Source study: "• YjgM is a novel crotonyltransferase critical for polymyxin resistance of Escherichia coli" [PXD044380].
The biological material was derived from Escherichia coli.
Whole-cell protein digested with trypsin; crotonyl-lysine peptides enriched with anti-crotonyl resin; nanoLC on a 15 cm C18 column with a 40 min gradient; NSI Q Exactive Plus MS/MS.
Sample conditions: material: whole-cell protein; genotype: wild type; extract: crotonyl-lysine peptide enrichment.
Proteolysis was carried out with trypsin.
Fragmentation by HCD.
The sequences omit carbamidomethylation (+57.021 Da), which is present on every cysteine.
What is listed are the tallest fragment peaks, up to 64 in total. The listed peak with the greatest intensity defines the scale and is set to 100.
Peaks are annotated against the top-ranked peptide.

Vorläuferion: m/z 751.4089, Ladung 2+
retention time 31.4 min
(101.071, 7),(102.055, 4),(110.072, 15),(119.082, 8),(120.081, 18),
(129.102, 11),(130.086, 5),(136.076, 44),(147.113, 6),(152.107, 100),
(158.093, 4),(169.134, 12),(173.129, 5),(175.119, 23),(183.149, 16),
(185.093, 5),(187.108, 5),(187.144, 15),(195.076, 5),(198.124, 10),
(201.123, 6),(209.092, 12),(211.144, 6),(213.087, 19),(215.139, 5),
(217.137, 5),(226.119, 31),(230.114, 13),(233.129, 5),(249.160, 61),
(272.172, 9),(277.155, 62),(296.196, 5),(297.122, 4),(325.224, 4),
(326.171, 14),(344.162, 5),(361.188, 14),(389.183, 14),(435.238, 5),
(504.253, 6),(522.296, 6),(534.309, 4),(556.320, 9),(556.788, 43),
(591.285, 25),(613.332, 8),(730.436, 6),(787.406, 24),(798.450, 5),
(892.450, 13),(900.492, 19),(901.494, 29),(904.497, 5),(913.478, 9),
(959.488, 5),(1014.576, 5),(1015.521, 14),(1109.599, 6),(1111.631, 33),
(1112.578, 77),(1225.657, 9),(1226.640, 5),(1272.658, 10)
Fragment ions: 136.076 = Y immonium, 158.093 = y1-NH3, 175.119 = y1, 183.149 = int LP-CO, 185.093 = int PD-CO, 211.144 = int LP, 213.087 = int PD, 249.160 = a2, 277.155 = b2, 326.171 = int LPD, 504.253 = y5, 522.296 = int PDIK[Crotonyl], 556.788 = y10 2+, 591.285 = y6, 613.332 = y11 2+, 787.406 = y7, 900.492 = y8, 1015.521 = y9, 1112.578 = y10, 1225.657 = y11
Rank 1: LYLPDIK[Crotonyl]SSNGAR
Chance of being right: 90%
Other contenders: n/a
Explained intensity: 49%; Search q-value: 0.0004; From protein: DNA polymerase I (polA, P00582); Precursor neutral mass: 1500.803 Da; Order not shown by the fragments: L1-Y2, S9-A12